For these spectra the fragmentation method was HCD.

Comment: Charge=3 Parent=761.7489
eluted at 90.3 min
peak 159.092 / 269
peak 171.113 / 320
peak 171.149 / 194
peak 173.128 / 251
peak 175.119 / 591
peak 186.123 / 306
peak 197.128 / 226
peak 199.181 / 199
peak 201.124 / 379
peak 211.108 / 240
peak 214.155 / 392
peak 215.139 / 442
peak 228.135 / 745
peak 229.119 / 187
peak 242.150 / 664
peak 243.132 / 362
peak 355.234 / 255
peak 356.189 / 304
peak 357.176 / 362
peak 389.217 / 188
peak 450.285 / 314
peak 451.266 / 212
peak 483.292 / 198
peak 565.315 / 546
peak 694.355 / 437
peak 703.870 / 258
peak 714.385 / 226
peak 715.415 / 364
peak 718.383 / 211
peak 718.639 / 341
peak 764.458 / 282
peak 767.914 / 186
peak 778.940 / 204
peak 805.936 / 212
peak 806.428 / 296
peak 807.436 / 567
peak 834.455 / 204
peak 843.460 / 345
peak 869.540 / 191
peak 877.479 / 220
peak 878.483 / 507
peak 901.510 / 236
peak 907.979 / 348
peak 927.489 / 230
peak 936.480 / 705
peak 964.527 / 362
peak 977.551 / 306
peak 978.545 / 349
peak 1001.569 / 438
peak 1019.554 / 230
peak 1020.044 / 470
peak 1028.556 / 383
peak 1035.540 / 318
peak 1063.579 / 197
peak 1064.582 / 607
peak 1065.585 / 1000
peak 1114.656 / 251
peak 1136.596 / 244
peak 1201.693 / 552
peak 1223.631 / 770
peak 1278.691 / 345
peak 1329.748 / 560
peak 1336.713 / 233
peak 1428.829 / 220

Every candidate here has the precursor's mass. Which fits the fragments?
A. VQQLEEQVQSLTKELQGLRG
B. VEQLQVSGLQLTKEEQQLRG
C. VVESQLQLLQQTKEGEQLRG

A. Matched b and y ion counts: 13 for A, 3 for B and 1 for C.

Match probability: 0.99
Identified fragments: y9 (1001.569) | y10 (1114.656) | y11 (1201.693) | y12 (1329.748) | y13 (1428.829) | y14^2+ (778.940) | y15^2+ (843.460) | y16^2+ (907.979) | y17^2+ (964.527) | y18^2+ (1028.556) | b2 (228.135) | b3 (356.189) | b15^2+ (877.479) | y15-H2O^2+ (834.455) | y18-H2O^2+ (1019.554) | y18-NH3^2+ (1020.044) | b2-NH3 (211.108) | b4-H2O (451.266) | b8-H2O (936.480) | EQV internal (357.176)